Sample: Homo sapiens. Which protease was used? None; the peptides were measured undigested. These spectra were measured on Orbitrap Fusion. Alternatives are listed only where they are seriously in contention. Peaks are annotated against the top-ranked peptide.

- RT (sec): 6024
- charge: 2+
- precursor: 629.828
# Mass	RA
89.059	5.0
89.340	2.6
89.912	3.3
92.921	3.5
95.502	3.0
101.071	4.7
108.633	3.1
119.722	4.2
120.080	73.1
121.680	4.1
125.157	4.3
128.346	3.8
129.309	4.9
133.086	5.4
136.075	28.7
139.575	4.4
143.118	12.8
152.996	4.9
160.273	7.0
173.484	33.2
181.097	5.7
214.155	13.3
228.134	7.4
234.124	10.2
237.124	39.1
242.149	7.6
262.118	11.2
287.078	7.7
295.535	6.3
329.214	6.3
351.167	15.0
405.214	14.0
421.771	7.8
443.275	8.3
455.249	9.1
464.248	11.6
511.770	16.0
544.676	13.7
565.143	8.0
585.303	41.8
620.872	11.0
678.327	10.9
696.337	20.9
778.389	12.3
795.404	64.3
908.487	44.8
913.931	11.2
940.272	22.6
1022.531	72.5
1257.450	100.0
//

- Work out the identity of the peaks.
  m/z 120.080: imm F
m/z 1022.531: b8
m/z 795.404: b6
m/z 908.487: b7
m/z 237.124: y2
m/z 136.075: imm Y
m/z 696.337: b5
m/z 351.167: y3
m/z 405.214: b3
m/z 214.155: a2
m/z 464.248: y4
m/z 262.118: internal NF
m/z 678.327: b5-H2O
m/z 234.124: internal NF-CO
m/z 242.149: b2
m/z 228.134: internal QV
m/z 101.071: a1

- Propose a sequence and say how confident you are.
  1. QLYYQVLNFA 99%